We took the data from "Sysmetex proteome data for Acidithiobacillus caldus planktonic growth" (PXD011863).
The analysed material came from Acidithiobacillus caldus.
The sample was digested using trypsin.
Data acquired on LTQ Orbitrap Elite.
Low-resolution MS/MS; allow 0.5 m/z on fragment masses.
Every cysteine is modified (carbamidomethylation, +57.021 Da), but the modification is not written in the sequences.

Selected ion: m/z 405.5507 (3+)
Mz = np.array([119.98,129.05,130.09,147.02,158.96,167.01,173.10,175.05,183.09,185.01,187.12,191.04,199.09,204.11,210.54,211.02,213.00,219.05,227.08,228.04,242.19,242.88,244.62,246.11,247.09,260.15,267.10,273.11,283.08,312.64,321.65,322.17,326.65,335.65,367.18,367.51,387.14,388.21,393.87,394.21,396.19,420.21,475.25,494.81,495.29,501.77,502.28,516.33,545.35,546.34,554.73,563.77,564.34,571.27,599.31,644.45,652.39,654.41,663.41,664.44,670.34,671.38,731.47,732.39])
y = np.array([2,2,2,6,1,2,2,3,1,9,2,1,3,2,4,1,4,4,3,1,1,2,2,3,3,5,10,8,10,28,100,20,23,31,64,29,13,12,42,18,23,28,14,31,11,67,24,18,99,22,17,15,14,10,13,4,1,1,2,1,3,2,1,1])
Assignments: {"y1-H2O": 129.05, "y1": 147.02, "a2": 185.01, "b2": 213.00, "y2": 260.15, "y5++": 273.11, "b6-H2O++": 326.65, "b6++": 335.65, "y10+++": 367.18, "y9++": 501.77, "y5": 545.35, "y5 M+1": 546.34, "b5": 571.27, "y6": 644.45, "b6": 670.34}
Assignment: DPDRSVGDLLK
Probability: 99%
Mods: none
Molecular formula: C51H87N15O19
Precursor mass error: +0.0 ppm
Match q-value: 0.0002
Source protein: Elongation factor Ts (tsf, A0A1E7YJL2)
Location: 244-254
Neutral mass: 1213.630 Da
Order taken from the database: D3-S5, G7-L9